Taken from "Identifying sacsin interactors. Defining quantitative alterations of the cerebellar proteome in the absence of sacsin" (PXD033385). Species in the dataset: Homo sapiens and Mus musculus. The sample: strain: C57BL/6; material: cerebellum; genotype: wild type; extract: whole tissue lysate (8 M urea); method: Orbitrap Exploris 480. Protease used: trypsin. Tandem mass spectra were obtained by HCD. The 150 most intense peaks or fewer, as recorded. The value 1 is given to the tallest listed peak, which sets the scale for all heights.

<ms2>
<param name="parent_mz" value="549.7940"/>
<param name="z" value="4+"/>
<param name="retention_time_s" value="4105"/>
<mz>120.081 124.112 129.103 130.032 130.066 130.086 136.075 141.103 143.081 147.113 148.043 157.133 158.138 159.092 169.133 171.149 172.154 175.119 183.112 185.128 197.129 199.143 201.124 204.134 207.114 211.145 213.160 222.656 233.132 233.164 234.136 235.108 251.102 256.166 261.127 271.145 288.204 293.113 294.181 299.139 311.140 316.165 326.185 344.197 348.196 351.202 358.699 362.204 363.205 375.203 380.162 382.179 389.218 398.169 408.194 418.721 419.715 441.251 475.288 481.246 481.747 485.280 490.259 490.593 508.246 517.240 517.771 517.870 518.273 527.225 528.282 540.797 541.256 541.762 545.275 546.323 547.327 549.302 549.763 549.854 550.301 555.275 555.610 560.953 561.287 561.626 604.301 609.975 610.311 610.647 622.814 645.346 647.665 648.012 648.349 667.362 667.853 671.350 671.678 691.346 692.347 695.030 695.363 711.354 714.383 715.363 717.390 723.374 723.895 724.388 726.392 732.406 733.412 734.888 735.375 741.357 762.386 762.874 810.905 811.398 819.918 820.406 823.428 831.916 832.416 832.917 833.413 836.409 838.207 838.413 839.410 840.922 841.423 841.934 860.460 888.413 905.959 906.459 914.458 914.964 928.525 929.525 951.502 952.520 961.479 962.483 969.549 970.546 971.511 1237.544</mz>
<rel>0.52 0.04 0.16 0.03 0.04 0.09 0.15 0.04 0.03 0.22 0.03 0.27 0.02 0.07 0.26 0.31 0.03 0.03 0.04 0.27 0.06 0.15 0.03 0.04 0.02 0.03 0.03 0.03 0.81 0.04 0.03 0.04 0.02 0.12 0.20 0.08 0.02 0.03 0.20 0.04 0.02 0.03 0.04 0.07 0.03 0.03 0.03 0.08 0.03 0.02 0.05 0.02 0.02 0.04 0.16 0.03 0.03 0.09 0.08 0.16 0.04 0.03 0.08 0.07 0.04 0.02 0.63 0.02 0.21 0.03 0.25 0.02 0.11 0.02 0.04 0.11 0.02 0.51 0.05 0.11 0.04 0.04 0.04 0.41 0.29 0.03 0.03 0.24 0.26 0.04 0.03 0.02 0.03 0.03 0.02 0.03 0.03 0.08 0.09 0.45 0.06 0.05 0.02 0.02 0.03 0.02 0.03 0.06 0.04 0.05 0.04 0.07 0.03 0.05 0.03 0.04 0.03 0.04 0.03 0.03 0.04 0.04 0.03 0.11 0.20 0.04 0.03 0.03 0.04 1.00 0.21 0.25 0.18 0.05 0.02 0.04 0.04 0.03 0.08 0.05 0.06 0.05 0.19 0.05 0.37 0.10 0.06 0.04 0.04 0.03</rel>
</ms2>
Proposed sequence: LAALFPDLFSRENYDRLR
Estimated probability: 0.99
Other possibilities: none found
Chemical formula: C100H154N28O28; Calculated monoisotopic mass: 2195.1487 Da; Share of listed intensity explained: 28%; Bond coverage: 10 of 17; Species: Mus musculus; Neutral mass: 2195.147 Da; Stretches of unproven order: P6-D7, L8-E12, N13-D15
Identified fragments: 120.081 imm. F | 136.075 imm. Y | 157.133 a2 | 158.138 a2 isotope | 175.119 y1 | 185.128 b2 | 222.656 y3++ | 256.166 b3 | 288.204 y2 | 418.721 y6++ | 490.259 y11+++ | 490.593 y11+++ isotope | 560.953 y13+++ | 561.287 y13+++ isotope | 561.626 y13+++ 2nd isotope | 609.975 y14+++ | 610.311 y14+++ isotope | 610.647 y14+++ 2nd isotope | 647.665 y15+++ | 671.350 y16+++ | 695.030 y17+++ | 695.363 y17+++ isotope | 734.888 y11++ | 810.905 b14-NH3++ | 831.916 y13-H2O++ | 832.416 y13-NH3++ | 832.917 y13-NH3++ isotope | 833.413 y13-NH3++ 2nd isotope | 840.922 y13++ | 841.423 y13++ isotope | 914.458 y14++ | 914.964 y14++ isotope
Probable second peptide in the scan: M[Oxidation]LFYSFFK/2 at m/z 549.77, with 147.113 y1 | 261.127 b2 | 294.181 y2 | 408.194 b3 | 441.251 y3 | 528.282 y4 | 691.346 y5 | 838.413 y6 | 951.502 y7